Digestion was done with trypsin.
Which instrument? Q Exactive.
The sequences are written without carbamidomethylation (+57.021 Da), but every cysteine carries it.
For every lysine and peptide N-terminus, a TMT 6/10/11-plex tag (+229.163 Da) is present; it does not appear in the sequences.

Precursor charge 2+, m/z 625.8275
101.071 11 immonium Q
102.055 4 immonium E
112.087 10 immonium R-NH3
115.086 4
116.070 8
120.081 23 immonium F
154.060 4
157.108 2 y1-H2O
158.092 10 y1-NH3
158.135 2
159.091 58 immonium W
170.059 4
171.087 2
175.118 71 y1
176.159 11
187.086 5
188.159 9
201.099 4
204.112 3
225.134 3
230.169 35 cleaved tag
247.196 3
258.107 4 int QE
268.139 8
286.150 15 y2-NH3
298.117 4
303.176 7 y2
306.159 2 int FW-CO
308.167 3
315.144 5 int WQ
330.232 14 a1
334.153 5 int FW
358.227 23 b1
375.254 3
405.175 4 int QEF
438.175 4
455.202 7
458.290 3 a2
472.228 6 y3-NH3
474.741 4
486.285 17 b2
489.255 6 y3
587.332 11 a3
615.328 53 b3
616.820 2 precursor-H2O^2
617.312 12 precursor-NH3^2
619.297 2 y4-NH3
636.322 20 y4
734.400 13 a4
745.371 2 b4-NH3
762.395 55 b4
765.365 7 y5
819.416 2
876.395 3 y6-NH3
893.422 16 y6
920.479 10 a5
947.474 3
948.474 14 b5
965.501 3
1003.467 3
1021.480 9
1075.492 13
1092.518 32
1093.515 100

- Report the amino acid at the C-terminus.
  Arginine, i.e. R.

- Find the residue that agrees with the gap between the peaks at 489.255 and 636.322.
  gap=147.067; residue=phenylalanine (F); residue mass=147.068

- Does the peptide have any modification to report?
  No modification to report.

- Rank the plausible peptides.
  QQEFWQR
ID confidence: secure

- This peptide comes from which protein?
  Uncharacterized protein (NEMVEDRAFT_v1g114899, A7SE54), residues 87 to 93.

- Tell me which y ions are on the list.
  y1, y2, y3, y4, y5 and y6.

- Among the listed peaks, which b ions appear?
  b1, b2, b3, b4 and b5.